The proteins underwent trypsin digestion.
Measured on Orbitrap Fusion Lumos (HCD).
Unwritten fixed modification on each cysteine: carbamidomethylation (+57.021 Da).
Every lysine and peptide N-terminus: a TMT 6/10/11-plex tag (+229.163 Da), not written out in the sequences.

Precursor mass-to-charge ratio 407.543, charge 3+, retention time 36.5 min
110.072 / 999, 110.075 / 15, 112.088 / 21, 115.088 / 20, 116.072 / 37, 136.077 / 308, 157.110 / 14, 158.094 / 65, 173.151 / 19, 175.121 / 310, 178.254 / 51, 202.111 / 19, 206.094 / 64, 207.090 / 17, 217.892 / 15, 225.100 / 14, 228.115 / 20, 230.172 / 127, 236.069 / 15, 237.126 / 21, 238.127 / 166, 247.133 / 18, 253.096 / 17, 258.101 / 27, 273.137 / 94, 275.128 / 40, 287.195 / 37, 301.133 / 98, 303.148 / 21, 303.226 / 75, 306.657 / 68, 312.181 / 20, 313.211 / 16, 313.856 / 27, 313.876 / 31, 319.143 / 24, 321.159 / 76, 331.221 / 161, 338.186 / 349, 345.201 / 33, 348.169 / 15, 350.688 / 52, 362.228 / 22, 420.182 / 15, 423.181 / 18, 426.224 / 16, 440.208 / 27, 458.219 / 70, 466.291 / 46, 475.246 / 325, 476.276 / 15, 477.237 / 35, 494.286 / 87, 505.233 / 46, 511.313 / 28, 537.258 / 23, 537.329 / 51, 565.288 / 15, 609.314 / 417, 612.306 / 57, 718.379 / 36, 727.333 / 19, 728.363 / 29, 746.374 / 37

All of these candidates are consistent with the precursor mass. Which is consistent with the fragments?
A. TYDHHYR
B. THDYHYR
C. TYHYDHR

A = TYDHHYR.

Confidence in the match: 99%
Matched peaks: 110.072 -> imm. H, 112.088 -> imm. R-17, 136.077 -> imm. Y, 157.110 -> y1-18, 158.094 -> y1-17, 175.121 -> y1, 225.100 -> int(DH-28), 230.172 -> whole tag, 238.127 -> y3^2+, 247.133 -> int(HH-28), 253.096 -> int(DH), 273.137 -> int(HY-28), 275.128 -> int(HH), 301.133 -> int(HY), 303.226 -> a1, 306.657 -> y4^2+, 321.159 -> y2-17, 331.221 -> b1, 338.186 -> y2, 458.219 -> y3-17, 466.291 -> a2, 475.246 -> y3, 476.276 -> b2-18, 494.286 -> b2, 609.314 -> b3, 612.306 -> y4, 718.379 -> a4, 727.333 -> y5, 728.363 -> b4-18, 746.374 -> b4